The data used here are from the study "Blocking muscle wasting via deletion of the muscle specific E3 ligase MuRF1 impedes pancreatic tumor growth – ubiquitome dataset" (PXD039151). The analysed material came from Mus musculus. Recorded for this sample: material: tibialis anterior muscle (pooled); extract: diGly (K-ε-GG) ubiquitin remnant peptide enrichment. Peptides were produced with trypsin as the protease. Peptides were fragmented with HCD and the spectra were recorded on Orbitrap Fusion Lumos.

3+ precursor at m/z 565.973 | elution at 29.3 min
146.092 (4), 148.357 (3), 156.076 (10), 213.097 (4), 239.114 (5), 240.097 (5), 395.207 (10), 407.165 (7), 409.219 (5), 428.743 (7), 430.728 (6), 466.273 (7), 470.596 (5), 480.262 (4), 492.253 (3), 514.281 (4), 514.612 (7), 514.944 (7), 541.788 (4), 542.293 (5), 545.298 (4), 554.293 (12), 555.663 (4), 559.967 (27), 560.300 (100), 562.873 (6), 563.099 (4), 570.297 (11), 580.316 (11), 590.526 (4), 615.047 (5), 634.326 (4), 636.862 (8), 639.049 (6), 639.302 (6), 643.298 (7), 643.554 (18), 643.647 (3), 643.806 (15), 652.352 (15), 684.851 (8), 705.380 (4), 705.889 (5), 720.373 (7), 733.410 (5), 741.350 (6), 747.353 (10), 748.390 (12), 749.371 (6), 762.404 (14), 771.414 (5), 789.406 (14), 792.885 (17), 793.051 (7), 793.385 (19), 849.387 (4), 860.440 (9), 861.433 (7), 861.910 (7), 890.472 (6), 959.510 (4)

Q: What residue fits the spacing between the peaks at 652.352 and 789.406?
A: The peaks are 137.054 apart, matching histidine (H) with residue mass 137.059.

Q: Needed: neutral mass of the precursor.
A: 1694.897 Da, obtained as 3 × (m/z − 1.00728).

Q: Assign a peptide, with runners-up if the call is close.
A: {"QGTHITVVAHSRPVGH": "very high"}

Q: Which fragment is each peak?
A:
* 156.08 = y1
* 213.10 = y2
* 239.11 = int TH
* 395.21 = y7(2+)
* 407.17 = b4-17
* 409.22 = y4
* 430.73 = y8(2+)
* 470.60 = y13(3+)
* 480.26 = y9(2+)
* 559.97 = precursor-18(3+)
* 560.30 = precursor-17(3+)
* 580.32 = y11(2+)
* 634.33 = y6-18
* 636.86 = y12(2+)
* 652.35 = y6
* 705.38 = y13(2+)
* 720.37 = b7-17
* 733.41 = b14-18(2+)
* 762.40 = b15-17(2+)
* 789.41 = y7
* 860.44 = y8
* 890.47 = b9-17
* 959.51 = y9